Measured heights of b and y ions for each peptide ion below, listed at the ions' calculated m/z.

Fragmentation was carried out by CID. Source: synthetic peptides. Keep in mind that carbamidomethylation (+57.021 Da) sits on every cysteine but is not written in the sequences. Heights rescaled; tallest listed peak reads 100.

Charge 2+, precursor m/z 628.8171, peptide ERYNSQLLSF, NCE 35
253.118(55) y2
286.151(3) b2
366.202(12) y3
389.678(1) b6++
446.220(5) b7++
449.214(2) b3
479.286(9) y4
502.762(15) b8++
546.278(98) b9++
563.257(5) b4
564.296(4) y9++
607.345(6) y5
650.289(5) b5
694.377(2) y6
778.348(15) b6
808.420(1) y7
891.432(31) b7
971.483(3) y8
1004.516(100) b8
1091.548(15) b9
1127.584(1) y9

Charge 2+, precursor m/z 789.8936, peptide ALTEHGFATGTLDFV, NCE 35
265.155(12) y2
286.176(1) b3
380.182(6) y3
414.206(1) b8++
415.219(1) b4
493.241(6) b10++
493.266(6) y4
543.764(5) b11++
552.278(4) b5
582.788(3) y11++
594.313(4) y5
600.306(22) b12++
609.299(4) b6
647.309(2) y12++
651.335(16) y6
657.820(78) b13++
697.833(10) y13++
731.354(100) b14++
752.383(32) y7
754.375(2) y14++
756.367(29) b7
823.420(14) y8
827.405(53) b8
928.452(33) b9
970.488(6) y9
985.474(8) b10
1027.510(3) y10
1086.521(23) b11
1164.568(3) y11
1199.605(34) b12
1293.611(2) y12
1314.632(46) b13
1394.659(1) y13
1461.701(1) b14

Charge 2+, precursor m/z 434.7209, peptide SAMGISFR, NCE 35
159.076(11) b2
175.119(8) y1
290.117(9) b3
290.166(9) y5++
322.187(7) y2
347.138(11) b4
355.686(100) y6++
391.205(2) y7++
409.219(59) y3
460.222(28) b5
522.303(16) y4
547.254(4) b6
579.325(66) y5
694.323(1) b7
710.365(47) y6
781.403(1) y7

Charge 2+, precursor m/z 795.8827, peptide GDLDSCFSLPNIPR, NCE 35
272.172(16) y2
286.140(1) b3
385.256(2) y3
398.737(1) y7++
401.167(1) b4
472.272(1) y8++
488.199(1) b5
499.299(1) y4
552.287(1) y9++
596.352(100) y5
648.229(3) b6
653.316(1) y11++
709.436(11) y6
709.858(11) y12++
767.372(2) y13++
796.468(1) y7
882.330(5) b8
943.536(8) y8
995.414(39) b9
1092.467(1) b10
1103.567(4) y9
1190.599(3) y10
1206.510(2) b11
1305.626(1) y11
1319.594(22) b12
1416.646(1) b13
1418.710(1) y12

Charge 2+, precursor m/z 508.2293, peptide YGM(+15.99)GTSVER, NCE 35
175.119(5) y1
221.092(6) b2
296.158(1) y5++
304.162(16) y2
368.127(33) b3
398.187(40) y7++
403.230(9) y3
425.149(7) b4
426.698(8) y8++
490.262(66) y4
526.197(6) b5
591.310(18) y5
613.229(2) b6
648.331(100) y6
712.297(2) b7
795.367(14) y7
841.340(4) b8
852.388(18) y8

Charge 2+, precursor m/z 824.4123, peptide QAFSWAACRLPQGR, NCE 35
232.140(2) y2
347.171(15) b3
360.199(6) y3
434.203(4) b4
457.252(100) y4
479.256(3) y8++
514.775(7) y9++
570.336(68) y5
596.290(7) b10++
607.814(16) y10++
620.283(6) b5
651.330(19) y11++
691.320(10) b6
724.864(33) y12++
726.437(22) y6
737.356(16) b13++
760.383(42) y13++
762.357(19) b7
886.468(12) y7
922.388(6) b8
957.505(9) y8
1028.542(8) y9
1078.489(52) b9
1191.573(60) b10
1214.621(5) y10
1288.625(5) b11
1301.653(4) y11
1416.684(10) b12
1448.722(2) y12
1473.706(33) b13
1519.759(1) y13

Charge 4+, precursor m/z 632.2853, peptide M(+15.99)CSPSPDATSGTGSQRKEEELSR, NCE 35
262.151(1) y2
297.491(7) y7+++
308.073(21) b2
317.164(1) y5++
375.235(1) y3
392.211(1) y9+++
395.105(12) b3
421.221(1) y10+++
440.229(2) y11+++
473.911(3) y12+++
492.158(1) b4
504.278(3) y4
521.929(10) y14+++
523.783(1) y8++
555.611(9) y15+++
579.190(20) b5
579.290(20) y16+++
587.812(5) y9++
588.926(10) b17+++
617.633(5) y17+++
649.984(39) y18+++
659.839(11) y11++
676.243(2) b6
678.994(14) y19+++
710.363(9) y12++
711.345(100) y20+++
738.874(36) y13++
740.356(82) y21+++
755.663(1) b21+++
762.363(2) y6
782.390(46) y14++
784.674(1) b22+++
791.270(5) b7
818.838(1) b16++
832.914(12) y15++
862.307(5) b8
868.432(7) y16++
890.458(1) y7
925.946(4) y17++
947.407(1) b18++
963.355(1) b9
974.472(18) y18++
1017.988(5) y19++
1046.559(1) y8
1050.387(1) b10
1076.449(1) b20++
1107.408(1) b11
1132.992(1) b21++

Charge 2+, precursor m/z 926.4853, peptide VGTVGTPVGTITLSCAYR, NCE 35
258.145(1) b3
338.182(1) y2
357.213(1) b4
409.219(2) y3
414.235(1) b5
515.282(2) b6
569.250(6) y4
571.287(1) y10++
612.335(1) b7
656.282(19) y5
669.348(6) y12++
711.404(4) b8
719.872(5) y13++
748.382(3) y14++
768.425(2) b9
769.366(7) y6
797.917(5) y15++
848.440(5) y16++
869.473(2) b10
870.414(22) y7
876.951(2) y17++
982.557(2) b11
983.498(10) y8
1083.604(1) b12
1084.546(8) y9
1141.567(34) y10
1196.688(3) b13
1240.635(4) y11
1283.721(1) b14
1337.688(100) y12
1438.736(6) y13
1443.751(1) b15
1495.757(16) y14
1514.788(1) b16
1594.826(1) y15
1677.852(1) b17
1695.873(1) y16
1752.895(1) y17

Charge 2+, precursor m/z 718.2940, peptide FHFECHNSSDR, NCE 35
285.135(58) b2
289.630(2) y5++
358.160(2) y6++
361.142(1) b5++
377.178(3) y3
429.671(1) b6++
432.203(43) b3
438.175(6) y7++
464.210(12) y4
530.209(1) b8++
561.246(16) b4
576.230(32) y9++
578.253(22) y5
715.312(1) y6
858.335(13) b6
875.342(40) y7
972.378(17) b7
1004.385(47) y8
1059.410(7) b8
1146.442(1) b9
1151.453(100) y9
1261.469(17) b10
1288.512(1) y10

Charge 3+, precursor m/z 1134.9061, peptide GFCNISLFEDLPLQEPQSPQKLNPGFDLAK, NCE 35
331.234(1) y3
365.128(1) b3
431.227(1) y8++
446.261(1) y4
479.171(1) b4
551.816(1) y10++
592.255(7) b5
593.329(2) y5
650.351(1) y6
664.372(3) y12++
679.287(1) b6
707.888(1) y13++
747.404(8) y7
771.917(1) y14++
792.371(4) b7
820.444(23) y15++
861.446(4) y8
884.965(10) y16++
939.439(4) b8
948.994(2) y17++
974.531(1) y9
1005.536(3) y18++
1054.063(76) y19++
1068.482(4) b9
1102.625(2) y10
1110.605(24) y20++
1168.118(24) y21++
1183.509(3) b10
1230.684(1) y11
1232.640(38) y22++
1271.636(2) b22++
1296.593(9) b11
1306.174(70) y23++
1327.737(1) y12
1328.657(6) b23++
1362.716(26) y24++
1377.184(1) b24++
1393.646(1) b12
1406.232(100) y25++
1414.769(1) y13
1479.229(1) b26++
1506.730(1) b13
1519.795(9) y27++
1536.742(1) b27++
1542.828(1) y14
1593.284(1) b28++
1634.788(1) b14
1639.880(1) y15
1763.831(3) b15
1768.923(1) y16
1896.981(1) y17
1988.942(1) b17

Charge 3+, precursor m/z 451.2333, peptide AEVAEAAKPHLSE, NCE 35
148.060(1) y1
201.087(17) b2
235.092(2) y2
243.121(1) y4++
300.155(3) b3
348.177(1) y3
371.193(1) b4
385.706(1) b8++
391.214(1) y7++
426.732(2) y8++
485.235(1) y4
491.254(3) y9++
500.235(1) b5
502.762(4) b10++
526.772(18) y10++
559.304(2) b11++
571.272(1) b6
576.306(100) y11++
582.288(1) y5
602.820(4) b12++
640.828(10) y12++
642.309(1) b7
710.383(1) y6
770.404(1) b8
781.420(1) y7
852.457(1) y8
981.500(1) y9
1004.516(1) b10

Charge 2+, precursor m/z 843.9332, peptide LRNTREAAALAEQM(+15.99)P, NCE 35
263.106(1) y2
270.192(2) b2
384.235(3) b3
391.165(4) y3
421.236(1) b7++
485.283(2) b4
492.273(4) b9++
520.207(1) y4
548.815(8) b10++
584.333(10) b11++
591.244(3) y5
601.795(1) y11++
641.384(15) b5
648.855(100) b12++
704.328(7) y6
709.341(2) y13++
712.884(51) b13++
770.427(7) b6
775.365(1) y7
786.402(68) b14++
912.501(3) b8
917.440(2) y9
983.538(3) b9
1046.482(1) y10
1096.622(3) b10
1167.659(4) b11
1202.583(2) y11
1296.702(10) b12
1303.631(3) y12
1417.674(4) y13
1424.760(2) b13

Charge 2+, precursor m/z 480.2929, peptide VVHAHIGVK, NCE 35
147.113(5) y1
199.144(8) b2
204.124(1) b4++
208.647(1) y4++
246.181(2) y2
272.653(1) b5++
277.176(1) y5++
303.203(12) y3
312.695(1) y6++
329.195(1) b6++
336.203(51) b3
407.240(22) b4
416.287(19) y4
430.759(53) y8++
544.299(11) b5
553.346(40) y5
624.383(100) y6
657.383(13) b6
714.405(8) b7
761.442(79) y7
813.473(30) b8
860.510(1) y8

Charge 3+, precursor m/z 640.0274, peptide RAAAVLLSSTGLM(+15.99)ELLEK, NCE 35
195.123(1) y3++
228.146(1) b2
235.148(1) b5++
276.155(18) y2
291.690(4) b6++
299.183(1) b3
316.187(1) y5++
348.232(25) b7++
370.220(2) b4
389.239(50) y3
391.748(27) b8++
435.264(2) b9++
446.246(4) y7++
469.288(9) b5
474.757(8) y8++
485.788(5) b10++
502.324(12) y4
514.298(6) b11++
525.281(12) y9++
568.797(15) y10++
570.840(18) b12++
582.372(34) b6
612.313(30) y11++
631.366(31) y5
644.358(1) b13++
695.456(27) b7
708.879(41) b14++
725.397(4) y13++
765.421(100) b15++
778.401(21) y6
782.488(16) b8
810.450(3) y15++
845.968(2) y16++
869.520(8) b9
881.487(1) y17++
891.486(17) y7
948.507(50) y8
970.568(5) b10
1027.589(5) b11
1049.555(13) y9
1136.587(7) y10
1140.674(1) b12
1223.619(6) y11
1336.703(1) y12
1529.836(1) b15